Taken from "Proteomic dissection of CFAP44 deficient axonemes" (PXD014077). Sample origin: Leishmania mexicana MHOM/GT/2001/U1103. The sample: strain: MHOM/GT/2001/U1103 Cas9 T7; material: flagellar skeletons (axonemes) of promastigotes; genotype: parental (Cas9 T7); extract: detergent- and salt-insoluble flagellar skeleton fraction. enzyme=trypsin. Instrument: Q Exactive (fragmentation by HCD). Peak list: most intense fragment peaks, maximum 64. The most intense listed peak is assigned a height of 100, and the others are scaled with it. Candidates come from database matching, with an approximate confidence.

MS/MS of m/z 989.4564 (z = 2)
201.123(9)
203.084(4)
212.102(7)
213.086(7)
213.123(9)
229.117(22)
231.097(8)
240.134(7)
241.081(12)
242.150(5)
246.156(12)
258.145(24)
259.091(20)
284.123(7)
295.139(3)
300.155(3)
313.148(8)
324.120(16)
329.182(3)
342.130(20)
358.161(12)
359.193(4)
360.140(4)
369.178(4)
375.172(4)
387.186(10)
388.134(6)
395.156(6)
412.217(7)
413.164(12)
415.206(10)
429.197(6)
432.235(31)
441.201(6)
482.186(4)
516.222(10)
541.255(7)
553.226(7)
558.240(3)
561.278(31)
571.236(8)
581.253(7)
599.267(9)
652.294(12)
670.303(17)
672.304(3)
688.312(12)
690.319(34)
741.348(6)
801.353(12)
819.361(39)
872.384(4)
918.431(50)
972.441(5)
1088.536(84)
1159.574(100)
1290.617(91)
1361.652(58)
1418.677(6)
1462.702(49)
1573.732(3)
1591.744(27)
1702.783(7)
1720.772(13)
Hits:
  SAVEETAMAVAVEEEWAR (90%)
Modified residues: none | Theoretical neutral mass: 1976.9150 Da | Bonds covered: 13 of 17 | Species: Leishmania mexicana | Neutral mass: 1976.898 Da
What each peak is:
201.123(9) "int. VE-CO"
203.084(4) "int. AM"
212.102(7) "unknown"
213.086(7) "int. ET-H2O"
213.123(9) "unknown"
229.117(22) "int. VE"
231.097(8) "int. ET"
240.134(7) "b3-H2O"
241.081(12) "int. EE-H2O"
242.150(5) "int. AVA"
246.156(12) "y2"
258.145(24) "b3"
259.091(20) "int. EE"
284.123(7) "unknown"
295.139(3) "unknown"
300.155(3) "int. AVE"
313.148(8) "unknown"
324.120(16) "unknown"
329.182(3) "unknown"
342.130(20) "int. EET-H2O"
358.161(12) "int. VEE"
359.193(4) "a4"
360.140(4) "int. EET"
369.178(4) "b4-H2O"
375.172(4) "int. TAMA"
387.186(10) "b4"
388.134(6) "int. EEE"
395.156(6) "unknown"
412.217(7) "unknown"
413.164(12) "unknown"
415.206(10) "y3-NH3"
429.197(6) "int. AVEE"
432.235(31) "y3"
441.201(6) "unknown"
482.186(4) "unknown"
516.222(10) "unknown"
541.255(7) "unknown"
553.226(7) "unknown"
558.240(3) "unknown"
561.278(31) "y4"
571.236(8) "unknown"
581.253(7) "unknown"
599.267(9) "b6-H2O"
652.294(12) "unknown"
670.303(17) "b7-H2O"
672.304(3) "y5-H2O"
688.312(12) "b7"
690.319(34) "y5"
741.348(6) "unknown"
801.353(12) "b8-H2O"
819.361(39) "b8"
872.384(4) "b9-H2O"
918.431(50) "y7"
972.441(5) "y8-NH3"
1088.536(84) "y9"
1159.574(100) "b12"
1290.617(91) "y11"
1361.652(58) "y12"
1418.677(6) "unknown"
1462.702(49) "y13"
1573.732(3) "y14-H2O"
1591.744(27) "y14"
1702.783(7) "y15-H2O"
1720.772(13) "y15"